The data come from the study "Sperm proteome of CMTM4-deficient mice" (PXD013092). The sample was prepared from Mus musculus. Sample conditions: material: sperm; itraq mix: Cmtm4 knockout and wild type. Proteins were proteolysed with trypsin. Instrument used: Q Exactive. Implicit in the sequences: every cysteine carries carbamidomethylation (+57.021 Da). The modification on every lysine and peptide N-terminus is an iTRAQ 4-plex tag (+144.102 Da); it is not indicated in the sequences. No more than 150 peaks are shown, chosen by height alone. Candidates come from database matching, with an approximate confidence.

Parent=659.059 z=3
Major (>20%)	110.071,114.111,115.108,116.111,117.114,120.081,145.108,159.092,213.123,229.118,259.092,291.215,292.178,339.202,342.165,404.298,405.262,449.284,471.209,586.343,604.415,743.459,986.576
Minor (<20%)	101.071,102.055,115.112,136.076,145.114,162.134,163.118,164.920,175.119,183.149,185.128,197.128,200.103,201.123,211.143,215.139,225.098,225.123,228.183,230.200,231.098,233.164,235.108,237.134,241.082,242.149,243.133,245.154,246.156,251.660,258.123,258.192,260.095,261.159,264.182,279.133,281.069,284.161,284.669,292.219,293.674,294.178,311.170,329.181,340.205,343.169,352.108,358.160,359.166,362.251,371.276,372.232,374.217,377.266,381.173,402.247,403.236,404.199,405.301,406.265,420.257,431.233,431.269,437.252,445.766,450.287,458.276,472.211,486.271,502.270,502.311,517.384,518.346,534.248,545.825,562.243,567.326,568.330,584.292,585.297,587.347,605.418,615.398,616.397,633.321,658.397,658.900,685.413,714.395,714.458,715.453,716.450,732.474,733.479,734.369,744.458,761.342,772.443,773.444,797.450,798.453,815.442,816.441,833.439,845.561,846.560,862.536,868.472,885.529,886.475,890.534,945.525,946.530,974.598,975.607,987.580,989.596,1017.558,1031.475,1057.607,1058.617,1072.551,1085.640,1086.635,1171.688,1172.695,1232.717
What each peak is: 291.215 -> y1 +K; 362.251 -> y2 +A; 449.284 -> y3 +S; 586.343 -> y4 +H; 293.674 -> y4^2; 685.413 -> y5 +V; 772.443 -> y6 +S; 885.529 -> y7 +L; 986.576 -> y8 +T; 1085.640 -> y9 +V; 1232.717 -> y10 +F; 292.178 -> b1 +F; 405.262 -> b2 +I; 502.311 -> b3 +P; 615.398 -> b4 +L; 743.459 -> b5 +Q; 890.534 -> b6 +F; 989.596 -> b7 +V; 431.269 -> y3-H2O; 568.330 -> y4-H2O; 284.669 -> y4-H2O^2; 798.453 -> b13-H2O^2; 264.182 -> a1; 377.266 -> a2; 862.536 -> a6; 339.202 -> int. PLQ; 437.252 -> int. LSVH; 486.271 -> int. PLQF; 101.071 -> imm. Q; 110.071 -> imm. H; 120.081 -> imm. F; 145.108 -> cleaved tag; 114.111 -> reporter ion; 115.108 -> reporter ion; 115.112 -> reporter ion; 116.111 -> reporter ion; 117.114 -> reporter ion; 292.219 -> y1 M+1; 294.178 -> y4^2 M+1; 340.205 -> int. PLQ M+1; 406.265 -> b2 M+1; 450.287 -> y3 M+1; 587.347 -> y4 M+1; 616.397 -> b4 M+1; 744.458 -> b5 M+1; 773.444 -> y6 M+1; 987.580 -> y8 M+1; 1086.635 -> y9 M+1
Candidate: FIPLQFVTLSVHSAK, probability 0.99
Mods: only the fixed ones | Monoisotopic mass: 1974.1546 Da | Share of listed intensity explained: 46% | From protein: Golgi-associated RAB2 interactor protein 2 (Garin2, D3YV92) | Protein positions: 120-134 | Observed mass: 1974.155 Da | Order taken from the database: none